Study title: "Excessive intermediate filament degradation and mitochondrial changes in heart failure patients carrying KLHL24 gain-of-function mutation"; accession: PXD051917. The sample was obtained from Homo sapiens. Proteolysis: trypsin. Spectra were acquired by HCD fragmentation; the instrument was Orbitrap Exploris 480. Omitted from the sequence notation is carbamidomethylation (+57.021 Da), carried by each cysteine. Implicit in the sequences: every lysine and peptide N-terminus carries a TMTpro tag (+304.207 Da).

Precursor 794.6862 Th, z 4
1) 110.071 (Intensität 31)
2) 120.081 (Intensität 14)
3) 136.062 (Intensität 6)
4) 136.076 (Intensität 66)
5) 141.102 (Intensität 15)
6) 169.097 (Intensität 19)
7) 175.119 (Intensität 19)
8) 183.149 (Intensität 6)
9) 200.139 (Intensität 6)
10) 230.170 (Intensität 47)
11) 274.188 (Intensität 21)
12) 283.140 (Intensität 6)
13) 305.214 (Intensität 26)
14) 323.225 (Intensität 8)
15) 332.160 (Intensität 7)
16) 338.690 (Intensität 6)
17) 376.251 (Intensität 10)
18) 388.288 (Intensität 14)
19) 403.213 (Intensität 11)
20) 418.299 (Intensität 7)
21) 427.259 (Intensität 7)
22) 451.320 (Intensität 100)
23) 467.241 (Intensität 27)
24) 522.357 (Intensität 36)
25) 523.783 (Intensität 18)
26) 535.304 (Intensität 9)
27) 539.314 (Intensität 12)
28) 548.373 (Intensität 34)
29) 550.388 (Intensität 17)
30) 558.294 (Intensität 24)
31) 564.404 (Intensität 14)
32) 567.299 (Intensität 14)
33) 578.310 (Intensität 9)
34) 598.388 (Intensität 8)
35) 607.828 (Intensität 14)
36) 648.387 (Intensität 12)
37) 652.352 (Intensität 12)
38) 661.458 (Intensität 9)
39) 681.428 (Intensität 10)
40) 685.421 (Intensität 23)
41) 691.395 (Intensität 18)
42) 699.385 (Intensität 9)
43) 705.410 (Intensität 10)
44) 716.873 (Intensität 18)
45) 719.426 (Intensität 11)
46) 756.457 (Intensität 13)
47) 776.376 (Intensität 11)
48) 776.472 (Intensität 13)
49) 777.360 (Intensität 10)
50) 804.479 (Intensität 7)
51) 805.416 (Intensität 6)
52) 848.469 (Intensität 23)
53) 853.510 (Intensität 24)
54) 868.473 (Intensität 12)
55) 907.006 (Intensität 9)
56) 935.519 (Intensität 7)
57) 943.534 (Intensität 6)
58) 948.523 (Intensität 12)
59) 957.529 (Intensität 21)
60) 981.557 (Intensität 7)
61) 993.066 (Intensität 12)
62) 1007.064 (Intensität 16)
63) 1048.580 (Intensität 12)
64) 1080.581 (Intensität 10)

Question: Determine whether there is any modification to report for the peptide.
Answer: Yes, modified as follows: oxidation on M17.

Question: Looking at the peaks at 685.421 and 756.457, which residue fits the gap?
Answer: The peaks are 71.036 apart, matching alanine (A) with residue mass 71.037.

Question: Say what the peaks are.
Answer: 451.320 y1; 522.357 y2; 685.421 y3; 756.457 y4; 853.510 y5; 427.259 y5 2+; 535.304 b2; 648.387 b3; 719.426 b4; 848.469 b5; 907.006 b14 2+; 957.529 b15 2+; 1007.064 b16 2+; 1080.581 b17 2+; 948.523 b15-H2O 2+; 332.160 YPA internal; 136.076 imm(Y); 305.214 cleaved tag

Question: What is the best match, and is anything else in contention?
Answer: TELAEPIAIRPTSETVM[+15.9949]YPAYAK [very strong, 99%]

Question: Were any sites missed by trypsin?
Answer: No, none.

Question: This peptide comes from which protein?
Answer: Bifunctional glutamate/proline--tRNA ligase (EPRS1, P07814), residues 1110 to 1132.